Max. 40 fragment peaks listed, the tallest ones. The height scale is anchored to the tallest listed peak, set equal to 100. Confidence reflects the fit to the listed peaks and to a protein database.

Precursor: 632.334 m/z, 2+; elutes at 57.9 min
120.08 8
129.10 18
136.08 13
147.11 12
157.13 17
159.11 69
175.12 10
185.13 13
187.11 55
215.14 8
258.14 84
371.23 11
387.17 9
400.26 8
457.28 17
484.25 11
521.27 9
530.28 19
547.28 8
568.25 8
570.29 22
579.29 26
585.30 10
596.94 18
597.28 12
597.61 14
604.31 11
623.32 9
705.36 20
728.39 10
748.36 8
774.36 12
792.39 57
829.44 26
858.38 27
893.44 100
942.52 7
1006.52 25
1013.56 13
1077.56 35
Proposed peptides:
  SVALTSTM(ox)GPGVK | confident, 99%
Calculated monoisotopic mass: 1262.6540 Da | Matched intensity: 74% | Bonds covered: 9 of 12 | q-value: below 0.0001 | Protein match: Large ribosomal subunit protein uL1 (rplA, A0ABV1D9S0) | Location: 211-223 | Protein's organism: Enterocloster hominis | Stretches of unproven order: S1-V2, P10-V12
Fragment assignments: 129.10 -> y1-H2O, 147.11 -> y1, 157.13 -> internal AL-CO, 159.11 -> a2, 185.13 -> internal AL, 187.11 -> b2, 215.14 -> internal LT, 258.14 -> b3, 371.23 -> b4, 400.26 -> y4, 457.28 -> y5, 530.28 -> y11-H2O 2+, 604.31 -> y6, 623.32 -> prec-H2O 2+, 705.36 -> y7, 728.39 -> y8-CH4SO, 792.39 -> y8, 829.44 -> y9-CH4SO, 893.44 -> y9, 942.52 -> y10-CH4SO, 1006.52 -> y10, 1013.56 -> y11-CH4SO, 1077.56 -> y11

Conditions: The sample: material: cell lysate; treatment: vehicle (DMSO); time: 4 h. The proteins were cleaved with trypsin. The instrument was Orbitrap Fusion.